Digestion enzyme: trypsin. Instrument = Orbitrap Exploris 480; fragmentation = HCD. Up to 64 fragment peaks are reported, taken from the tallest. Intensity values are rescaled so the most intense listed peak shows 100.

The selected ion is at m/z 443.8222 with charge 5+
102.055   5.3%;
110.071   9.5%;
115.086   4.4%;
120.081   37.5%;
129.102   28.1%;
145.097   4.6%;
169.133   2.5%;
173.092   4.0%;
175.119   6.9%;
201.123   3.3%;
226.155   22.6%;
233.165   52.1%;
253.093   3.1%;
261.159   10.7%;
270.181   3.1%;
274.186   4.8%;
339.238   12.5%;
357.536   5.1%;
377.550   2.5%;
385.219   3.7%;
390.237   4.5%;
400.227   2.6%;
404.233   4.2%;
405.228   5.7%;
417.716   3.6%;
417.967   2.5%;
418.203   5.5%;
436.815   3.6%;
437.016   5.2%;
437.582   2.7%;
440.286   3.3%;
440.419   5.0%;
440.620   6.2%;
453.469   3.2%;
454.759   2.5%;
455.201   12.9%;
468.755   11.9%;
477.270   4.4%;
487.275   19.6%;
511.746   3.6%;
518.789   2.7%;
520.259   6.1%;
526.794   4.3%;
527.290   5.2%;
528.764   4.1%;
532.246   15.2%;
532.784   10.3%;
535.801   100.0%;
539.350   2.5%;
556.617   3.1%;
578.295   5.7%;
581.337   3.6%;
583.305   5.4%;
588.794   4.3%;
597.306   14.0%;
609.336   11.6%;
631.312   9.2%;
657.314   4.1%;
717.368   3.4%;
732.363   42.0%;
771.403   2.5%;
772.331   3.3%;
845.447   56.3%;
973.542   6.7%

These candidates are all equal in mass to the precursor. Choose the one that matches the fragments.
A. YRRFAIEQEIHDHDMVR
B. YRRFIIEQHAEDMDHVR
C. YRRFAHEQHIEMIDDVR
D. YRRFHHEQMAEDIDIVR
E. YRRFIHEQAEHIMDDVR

A
Matched b and y fragment ions: 12 for A, 5 for B, 2 for C, 2 for D and 2 for E.

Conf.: very high
Peaks accounted for:
  102.055 imm. E
  110.071 imm. H
  120.081 imm. F
  175.119 y1+
  274.186 y2+
  404.233 b6++
  405.228 y3+
  440.419 p-NH3^5
  440.620 p-NH3^5 iso1
  455.201 y7++
  468.755 b7++
  511.746 y8++
  520.259 y4+
  532.784 b8++
  588.794 b9-NH3++
  597.306 b9++
  657.314 y5+
  772.331 y6+
Probably co-isolated: LFPKITVNNER (3+, m/z 444.25): b2+ 261.159, y3+ 418.203, y4+ 532.246, y5+ 631.312, y6+ 732.363, y7+ 845.447, y8+ 973.542